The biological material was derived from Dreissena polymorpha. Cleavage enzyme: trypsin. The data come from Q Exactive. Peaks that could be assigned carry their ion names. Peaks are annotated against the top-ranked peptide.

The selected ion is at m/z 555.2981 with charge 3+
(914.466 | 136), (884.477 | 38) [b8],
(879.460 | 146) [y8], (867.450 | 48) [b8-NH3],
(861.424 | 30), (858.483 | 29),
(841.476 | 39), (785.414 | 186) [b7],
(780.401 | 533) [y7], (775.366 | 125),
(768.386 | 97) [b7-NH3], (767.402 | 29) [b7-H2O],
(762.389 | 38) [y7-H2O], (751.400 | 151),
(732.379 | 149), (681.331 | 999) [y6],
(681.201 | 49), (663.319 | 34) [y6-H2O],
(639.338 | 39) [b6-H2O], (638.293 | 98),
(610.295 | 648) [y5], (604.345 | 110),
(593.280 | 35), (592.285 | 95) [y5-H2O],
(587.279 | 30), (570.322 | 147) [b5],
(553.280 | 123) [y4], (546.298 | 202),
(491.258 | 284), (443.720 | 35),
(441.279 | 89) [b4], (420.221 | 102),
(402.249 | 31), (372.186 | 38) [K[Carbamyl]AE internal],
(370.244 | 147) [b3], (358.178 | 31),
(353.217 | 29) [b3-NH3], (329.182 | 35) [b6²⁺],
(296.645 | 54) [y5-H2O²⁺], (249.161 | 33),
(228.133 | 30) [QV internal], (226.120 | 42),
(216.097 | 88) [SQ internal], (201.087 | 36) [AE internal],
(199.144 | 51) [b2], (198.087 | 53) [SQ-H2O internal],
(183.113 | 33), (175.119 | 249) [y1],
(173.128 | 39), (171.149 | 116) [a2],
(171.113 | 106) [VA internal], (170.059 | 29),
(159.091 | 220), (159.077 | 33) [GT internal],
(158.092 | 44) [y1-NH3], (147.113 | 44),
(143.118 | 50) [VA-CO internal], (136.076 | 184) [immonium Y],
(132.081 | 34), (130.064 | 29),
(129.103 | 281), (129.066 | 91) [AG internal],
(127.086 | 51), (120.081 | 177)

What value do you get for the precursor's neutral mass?
1662.872 Da, obtained as 3 × (m/z − 1.00728).

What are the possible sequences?
VVK[Carbamyl]AESQVVAGTNYR, probability 85%

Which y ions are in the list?
y1, y4, y5, y6, y7 and y8.

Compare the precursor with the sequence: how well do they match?
Error in ppm: +2.1 (calculated m/z 555.2969).

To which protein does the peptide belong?
Cystatin (DPMN_056876, A0A9D4CTD3), residues 18 to 32.

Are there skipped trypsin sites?
None.